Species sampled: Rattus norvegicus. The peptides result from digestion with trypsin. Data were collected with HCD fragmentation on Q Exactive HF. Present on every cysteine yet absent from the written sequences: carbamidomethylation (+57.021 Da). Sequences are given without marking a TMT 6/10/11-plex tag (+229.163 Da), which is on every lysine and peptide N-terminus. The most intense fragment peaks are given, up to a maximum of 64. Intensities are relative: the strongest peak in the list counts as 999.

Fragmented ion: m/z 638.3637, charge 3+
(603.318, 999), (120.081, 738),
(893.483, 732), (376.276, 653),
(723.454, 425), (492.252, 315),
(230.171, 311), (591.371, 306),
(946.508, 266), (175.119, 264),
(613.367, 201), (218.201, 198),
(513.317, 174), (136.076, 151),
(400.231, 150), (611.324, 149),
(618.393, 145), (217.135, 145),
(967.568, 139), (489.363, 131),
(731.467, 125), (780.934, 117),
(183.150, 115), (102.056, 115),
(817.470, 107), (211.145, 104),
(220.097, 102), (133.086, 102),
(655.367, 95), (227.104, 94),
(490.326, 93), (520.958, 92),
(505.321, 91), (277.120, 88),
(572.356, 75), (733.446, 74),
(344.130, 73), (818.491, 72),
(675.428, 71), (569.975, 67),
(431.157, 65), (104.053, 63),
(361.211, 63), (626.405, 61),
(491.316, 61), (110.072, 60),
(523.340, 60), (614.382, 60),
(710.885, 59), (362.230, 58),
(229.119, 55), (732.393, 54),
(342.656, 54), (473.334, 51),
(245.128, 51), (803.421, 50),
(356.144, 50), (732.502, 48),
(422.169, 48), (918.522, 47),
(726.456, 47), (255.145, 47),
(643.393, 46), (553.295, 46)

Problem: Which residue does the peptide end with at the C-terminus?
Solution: Residue: arginine (R).

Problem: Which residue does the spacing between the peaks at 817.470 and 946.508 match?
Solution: The gap comes to 129.038. The residue that fits is glutamate (E), residue mass 129.043.

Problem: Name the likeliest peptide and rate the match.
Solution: FLTPEEPFPLLGAPR
P(correct): 99%
Lower-ranked matches: none in contention

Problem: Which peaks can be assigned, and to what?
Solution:
m/z 102.06: E immonium
m/z 120.08: F immonium
m/z 175.12: y1
m/z 230.17: tag ion
m/z 255.15: y2-NH3
m/z 356.14: int. PEE
m/z 362.23: y7 2+
m/z 400.23: y4
m/z 490.33: b2
m/z 513.32: y5
m/z 591.37: b3
m/z 626.41: y6
m/z 723.45: y7
m/z 817.47: b5
m/z 946.51: b6
m/z 967.57: y9

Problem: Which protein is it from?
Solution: RCG56855 (Fam199x, A6KNV7), residues 14 to 28.

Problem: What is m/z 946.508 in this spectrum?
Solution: That's b6 at m/z 946.508, in other words the first 6 residues (FLTPEE), charge 1+.